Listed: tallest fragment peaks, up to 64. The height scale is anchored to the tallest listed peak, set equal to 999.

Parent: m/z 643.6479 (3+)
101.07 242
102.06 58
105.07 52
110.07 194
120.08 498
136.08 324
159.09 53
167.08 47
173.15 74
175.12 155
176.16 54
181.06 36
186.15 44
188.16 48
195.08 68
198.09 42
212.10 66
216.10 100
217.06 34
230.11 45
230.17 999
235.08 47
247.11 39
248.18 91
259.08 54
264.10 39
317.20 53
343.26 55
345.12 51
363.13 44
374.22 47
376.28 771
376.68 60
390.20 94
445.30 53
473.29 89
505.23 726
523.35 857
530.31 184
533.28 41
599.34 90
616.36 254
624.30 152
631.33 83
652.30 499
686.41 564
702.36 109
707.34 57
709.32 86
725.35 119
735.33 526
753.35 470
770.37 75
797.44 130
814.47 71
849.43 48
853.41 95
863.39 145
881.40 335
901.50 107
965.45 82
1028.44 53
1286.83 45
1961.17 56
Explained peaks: imm(Q) (101.07); imm(F) (120.08); imm(Y) (136.08); internal SQ-18 (198.09); internal TQ-18 (212.10); internal SQ (216.10); internal M(+15.99)S-18 (217.06); internal TQ (230.11); tag ion (230.17); internal M(+15.99)S (235.08); internal QM(+15.99)S-18 (345.12); internal QM(+15.99)S (363.13); y1 (376.28); b1 (390.20); b2 (505.23); y2 (523.35); a3 (624.30); b3 (652.30); y3 (686.41); a4 (725.35); b4-18 (735.33); b4 (753.35); y10(2+) (770.37); y4-17 (797.44); y4 (814.47); a5 (853.41); b5-18 (863.39); b5 (881.40); y5 (901.50); b6 (1028.44)
Ranking: {"(+229.16)-C(+57.02)DFTQM(+15.99)SQYFK(+229.16)": "very strong"}
Precursor error: +0.2 ppm
Share of listed intensity explained: 76%
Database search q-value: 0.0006
Protein: DNA topoisomerase 1 (TOP1, P11387)
Protein positions: 300-310
Protein's organism: Homo sapiens

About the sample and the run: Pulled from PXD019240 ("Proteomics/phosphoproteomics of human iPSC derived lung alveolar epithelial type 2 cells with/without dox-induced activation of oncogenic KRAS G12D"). Taxon: Homo sapiens. The protein sample was treated with trypsin for digestion. Mass spectrometer: Q Exactive HF-X. Fragments with a clear isotope pattern were recalculated as singly charged ions.